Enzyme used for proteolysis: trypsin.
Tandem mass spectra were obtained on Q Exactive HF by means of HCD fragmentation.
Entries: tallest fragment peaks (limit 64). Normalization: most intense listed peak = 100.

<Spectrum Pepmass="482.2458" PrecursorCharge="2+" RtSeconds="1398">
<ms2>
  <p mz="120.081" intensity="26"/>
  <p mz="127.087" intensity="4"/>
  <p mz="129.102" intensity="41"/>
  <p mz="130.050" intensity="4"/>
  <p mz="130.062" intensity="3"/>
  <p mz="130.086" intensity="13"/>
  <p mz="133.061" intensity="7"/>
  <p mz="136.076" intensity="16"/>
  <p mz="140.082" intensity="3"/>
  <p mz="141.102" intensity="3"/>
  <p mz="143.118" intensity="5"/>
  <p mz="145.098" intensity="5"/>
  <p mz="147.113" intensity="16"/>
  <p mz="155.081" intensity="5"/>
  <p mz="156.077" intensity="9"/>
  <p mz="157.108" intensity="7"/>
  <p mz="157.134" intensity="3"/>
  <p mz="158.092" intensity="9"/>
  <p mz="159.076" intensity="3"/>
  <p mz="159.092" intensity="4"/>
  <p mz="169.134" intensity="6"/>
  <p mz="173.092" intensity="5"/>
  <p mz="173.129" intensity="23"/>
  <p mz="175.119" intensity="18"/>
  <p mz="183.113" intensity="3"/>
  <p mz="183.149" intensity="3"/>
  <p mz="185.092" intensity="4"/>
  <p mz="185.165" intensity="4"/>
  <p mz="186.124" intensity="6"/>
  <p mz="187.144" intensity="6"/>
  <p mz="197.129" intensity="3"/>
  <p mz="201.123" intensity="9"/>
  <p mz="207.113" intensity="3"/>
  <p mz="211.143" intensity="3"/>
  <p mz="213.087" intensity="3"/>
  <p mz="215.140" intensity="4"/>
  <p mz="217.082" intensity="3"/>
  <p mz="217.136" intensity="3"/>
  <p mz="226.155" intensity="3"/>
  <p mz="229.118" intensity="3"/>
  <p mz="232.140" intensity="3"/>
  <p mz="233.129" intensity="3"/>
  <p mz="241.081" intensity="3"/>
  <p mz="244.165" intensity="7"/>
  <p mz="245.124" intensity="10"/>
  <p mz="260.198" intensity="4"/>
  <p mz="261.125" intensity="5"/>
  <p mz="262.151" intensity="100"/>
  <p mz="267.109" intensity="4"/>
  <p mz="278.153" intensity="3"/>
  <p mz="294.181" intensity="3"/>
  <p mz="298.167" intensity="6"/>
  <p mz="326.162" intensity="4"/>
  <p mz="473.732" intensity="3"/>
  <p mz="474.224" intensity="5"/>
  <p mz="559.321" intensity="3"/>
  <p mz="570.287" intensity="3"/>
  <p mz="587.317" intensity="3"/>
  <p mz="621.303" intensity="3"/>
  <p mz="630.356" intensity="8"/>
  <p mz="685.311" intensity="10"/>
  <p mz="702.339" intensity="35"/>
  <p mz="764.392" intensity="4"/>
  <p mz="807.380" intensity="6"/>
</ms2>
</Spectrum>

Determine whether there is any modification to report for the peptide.
Negative.

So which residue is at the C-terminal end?
Arginine, i.e. R.

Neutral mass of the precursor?
(m/z − 1.00728) × 2 = 962.477 Da.

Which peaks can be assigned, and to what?
175.119 → y1+
262.151 → y2+
621.303 → y5+
807.380 → y6+
474.224 → b3+
587.317 → b4+
702.339 → b5+
157.108 → y1-H2O+
158.092 → y1-NH3+
245.124 → y2-NH3+
326.162 → b2-NH3+
570.287 → b4-NH3+
685.311 → b5-NH3+
559.321 → a4+
473.732 → precursor-NH3++
159.092 → imm(W)

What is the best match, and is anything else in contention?
  RWMIDSR - 0.99